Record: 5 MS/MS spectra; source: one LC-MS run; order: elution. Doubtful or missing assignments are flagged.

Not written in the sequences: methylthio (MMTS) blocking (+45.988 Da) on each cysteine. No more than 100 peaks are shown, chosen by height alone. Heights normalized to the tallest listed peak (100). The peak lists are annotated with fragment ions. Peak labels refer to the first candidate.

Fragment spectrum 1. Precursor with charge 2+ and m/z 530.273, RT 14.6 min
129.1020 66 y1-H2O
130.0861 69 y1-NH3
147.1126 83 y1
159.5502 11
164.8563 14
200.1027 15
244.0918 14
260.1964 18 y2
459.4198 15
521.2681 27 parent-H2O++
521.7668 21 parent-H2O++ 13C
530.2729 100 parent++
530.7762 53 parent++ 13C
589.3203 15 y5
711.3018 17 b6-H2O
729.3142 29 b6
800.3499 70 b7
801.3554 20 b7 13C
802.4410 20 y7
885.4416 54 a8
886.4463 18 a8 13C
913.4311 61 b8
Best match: EQGREEALK
How sure: very likely
Mods: none; Elemental formula: C43H74N14O17; Calculated mass: 1058.5356 Da; Backbone bonds with an ion: 5 of 8; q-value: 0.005; Observed mass: 1058.531 Da

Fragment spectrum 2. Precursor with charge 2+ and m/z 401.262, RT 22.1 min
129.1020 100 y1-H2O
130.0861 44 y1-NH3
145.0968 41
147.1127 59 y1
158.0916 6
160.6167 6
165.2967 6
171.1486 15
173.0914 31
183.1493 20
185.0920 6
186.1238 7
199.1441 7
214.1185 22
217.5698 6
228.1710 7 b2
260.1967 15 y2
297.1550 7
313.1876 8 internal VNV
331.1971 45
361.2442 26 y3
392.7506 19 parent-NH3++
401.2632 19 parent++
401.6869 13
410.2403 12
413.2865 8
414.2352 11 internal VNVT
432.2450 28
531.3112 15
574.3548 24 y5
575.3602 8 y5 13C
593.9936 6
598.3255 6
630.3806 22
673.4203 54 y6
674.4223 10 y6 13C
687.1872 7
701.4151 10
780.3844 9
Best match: KVNVTLK
How sure: very likely
Mods: none; Elemental formula: C36H68N10O10; Calculated mass: 800.5120 Da; Backbone bonds with an ion: 5 of 6; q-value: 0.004; Observed mass: 800.509 Da

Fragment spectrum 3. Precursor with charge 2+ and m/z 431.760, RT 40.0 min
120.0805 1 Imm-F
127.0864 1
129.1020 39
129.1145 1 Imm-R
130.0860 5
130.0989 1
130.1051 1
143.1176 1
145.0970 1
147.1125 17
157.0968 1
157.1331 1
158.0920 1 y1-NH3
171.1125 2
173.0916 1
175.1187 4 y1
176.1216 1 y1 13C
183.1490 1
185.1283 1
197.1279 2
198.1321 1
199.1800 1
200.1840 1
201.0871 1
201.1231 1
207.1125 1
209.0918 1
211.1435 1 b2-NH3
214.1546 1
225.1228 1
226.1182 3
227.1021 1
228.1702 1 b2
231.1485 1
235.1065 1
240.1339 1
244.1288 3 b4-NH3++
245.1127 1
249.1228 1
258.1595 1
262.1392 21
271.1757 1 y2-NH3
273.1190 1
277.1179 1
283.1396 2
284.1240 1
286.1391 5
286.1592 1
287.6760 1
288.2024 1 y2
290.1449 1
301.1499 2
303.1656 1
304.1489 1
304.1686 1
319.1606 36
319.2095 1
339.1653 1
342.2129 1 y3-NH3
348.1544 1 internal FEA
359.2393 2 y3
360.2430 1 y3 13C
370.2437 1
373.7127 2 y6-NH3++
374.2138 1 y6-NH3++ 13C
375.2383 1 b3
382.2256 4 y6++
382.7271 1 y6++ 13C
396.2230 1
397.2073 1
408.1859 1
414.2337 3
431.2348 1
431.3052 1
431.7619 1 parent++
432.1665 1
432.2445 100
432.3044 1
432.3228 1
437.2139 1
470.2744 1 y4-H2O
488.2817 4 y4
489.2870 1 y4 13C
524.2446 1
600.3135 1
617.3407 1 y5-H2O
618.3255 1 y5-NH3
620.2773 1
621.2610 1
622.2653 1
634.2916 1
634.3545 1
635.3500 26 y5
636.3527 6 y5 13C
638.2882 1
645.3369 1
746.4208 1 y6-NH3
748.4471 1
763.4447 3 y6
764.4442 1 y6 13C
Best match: VKFEALR
How sure: likely
Observed mass: 861.505 Da

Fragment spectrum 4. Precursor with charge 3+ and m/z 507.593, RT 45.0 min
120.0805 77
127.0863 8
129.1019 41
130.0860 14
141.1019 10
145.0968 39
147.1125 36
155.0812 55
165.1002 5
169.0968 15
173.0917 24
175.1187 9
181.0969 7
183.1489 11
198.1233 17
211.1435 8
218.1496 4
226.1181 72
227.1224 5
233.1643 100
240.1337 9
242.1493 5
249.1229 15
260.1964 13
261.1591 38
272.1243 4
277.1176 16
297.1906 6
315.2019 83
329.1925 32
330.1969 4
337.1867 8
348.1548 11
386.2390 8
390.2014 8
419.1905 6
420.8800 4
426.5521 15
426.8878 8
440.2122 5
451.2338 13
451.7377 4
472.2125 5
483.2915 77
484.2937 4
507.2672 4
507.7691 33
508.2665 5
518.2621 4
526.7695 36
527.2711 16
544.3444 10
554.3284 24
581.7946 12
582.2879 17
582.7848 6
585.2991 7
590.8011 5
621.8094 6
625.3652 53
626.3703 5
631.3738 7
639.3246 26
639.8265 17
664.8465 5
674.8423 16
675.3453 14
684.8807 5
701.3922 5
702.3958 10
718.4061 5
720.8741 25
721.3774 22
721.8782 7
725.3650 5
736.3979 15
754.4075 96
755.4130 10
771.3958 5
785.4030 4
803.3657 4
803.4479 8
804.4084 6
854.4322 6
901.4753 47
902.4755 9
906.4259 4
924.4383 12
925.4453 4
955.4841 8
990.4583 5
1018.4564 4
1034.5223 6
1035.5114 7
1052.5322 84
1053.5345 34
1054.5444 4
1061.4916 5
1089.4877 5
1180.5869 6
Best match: no confident match
Observed mass: 1519.757 Da
Part of the spectrum fits: IFEAAPAPAK (2+), giving y1 147.1125, y2 218.1496, b2 261.1591, y3 315.2019, y4 386.2390, b3 390.2014, y5 483.2915, y6 554.3284, y7 625.3652, y8 754.4075, y9 901.4753

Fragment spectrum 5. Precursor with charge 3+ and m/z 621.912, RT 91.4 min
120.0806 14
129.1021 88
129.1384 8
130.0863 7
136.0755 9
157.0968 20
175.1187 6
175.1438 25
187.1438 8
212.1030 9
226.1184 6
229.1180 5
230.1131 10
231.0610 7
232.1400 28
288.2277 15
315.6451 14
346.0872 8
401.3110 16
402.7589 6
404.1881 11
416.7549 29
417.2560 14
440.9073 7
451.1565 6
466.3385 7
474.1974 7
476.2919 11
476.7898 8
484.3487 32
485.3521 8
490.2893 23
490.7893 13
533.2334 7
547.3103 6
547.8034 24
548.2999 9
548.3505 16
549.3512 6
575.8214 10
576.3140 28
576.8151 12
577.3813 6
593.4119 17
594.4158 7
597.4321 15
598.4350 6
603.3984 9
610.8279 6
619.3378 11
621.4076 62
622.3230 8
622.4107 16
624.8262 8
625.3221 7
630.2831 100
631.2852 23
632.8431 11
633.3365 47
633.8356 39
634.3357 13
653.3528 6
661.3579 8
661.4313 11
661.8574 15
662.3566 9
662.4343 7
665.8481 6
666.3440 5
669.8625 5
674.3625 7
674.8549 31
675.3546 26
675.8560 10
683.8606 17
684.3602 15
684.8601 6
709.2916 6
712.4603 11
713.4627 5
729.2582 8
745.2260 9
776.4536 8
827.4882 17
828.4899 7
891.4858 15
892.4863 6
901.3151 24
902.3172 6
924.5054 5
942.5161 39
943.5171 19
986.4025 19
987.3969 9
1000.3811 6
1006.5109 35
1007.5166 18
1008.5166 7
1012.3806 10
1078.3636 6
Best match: no reliable match
Observed mass: 1862.714 Da

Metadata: The material is from Marchantia polymorpha. The enzyme used for digestion was trypsin. The fragmentation method was HCD, and the measurements were made on Orbitrap Exploris 480.